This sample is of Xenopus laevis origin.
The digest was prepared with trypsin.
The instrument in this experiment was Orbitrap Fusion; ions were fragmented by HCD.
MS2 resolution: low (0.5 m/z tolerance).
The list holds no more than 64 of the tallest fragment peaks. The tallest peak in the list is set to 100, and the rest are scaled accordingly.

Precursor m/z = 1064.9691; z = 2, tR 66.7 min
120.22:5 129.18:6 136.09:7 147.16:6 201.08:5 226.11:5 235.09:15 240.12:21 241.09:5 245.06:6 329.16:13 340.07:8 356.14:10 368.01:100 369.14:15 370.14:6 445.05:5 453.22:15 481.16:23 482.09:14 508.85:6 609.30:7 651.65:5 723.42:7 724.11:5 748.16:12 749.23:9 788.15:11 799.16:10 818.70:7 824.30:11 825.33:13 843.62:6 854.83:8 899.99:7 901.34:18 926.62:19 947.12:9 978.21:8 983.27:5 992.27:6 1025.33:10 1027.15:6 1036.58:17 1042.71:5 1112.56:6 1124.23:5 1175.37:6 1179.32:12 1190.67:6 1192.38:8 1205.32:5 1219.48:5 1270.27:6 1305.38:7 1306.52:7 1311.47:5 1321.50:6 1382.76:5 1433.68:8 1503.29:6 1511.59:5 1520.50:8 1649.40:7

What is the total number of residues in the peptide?
18 residues.

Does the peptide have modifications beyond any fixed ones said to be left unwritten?
Yes, this peptide carries cyclisation to pyroglutamate on the N-terminus.

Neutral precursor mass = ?
A neutral mass of 2127.924 Da follows from (m/z − 1.00728) × 2.

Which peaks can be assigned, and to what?
329.16 = y2, 901.34 = y7, 1305.38 = y11, 1520.50 = y13, 825.33 = y14(2+), 240.12 = b2, 368.01 = b3, 481.16 = b4, 609.30 = b5, 723.42 = b6, 824.30 = b7, 340.07 = a3, 453.22 = a4, 136.09 = imm(Y), 369.14 = b3 isotope, 1306.52 = y11 isotope

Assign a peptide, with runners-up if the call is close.
(pyro)-QQQIQNTSSTEKAEEDFY (confidence 0.99)

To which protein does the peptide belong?
DNA ligase 1 (lig1, P51892), residues 1053 to 1070 (other genes whose proteins hold it: 1).

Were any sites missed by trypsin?
Cleavage was missed after K12, for a total of 1.

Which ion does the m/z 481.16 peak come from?
The ion at m/z 481.16 is b4, corresponding to the first 4 residues (QQQI), charge 1+.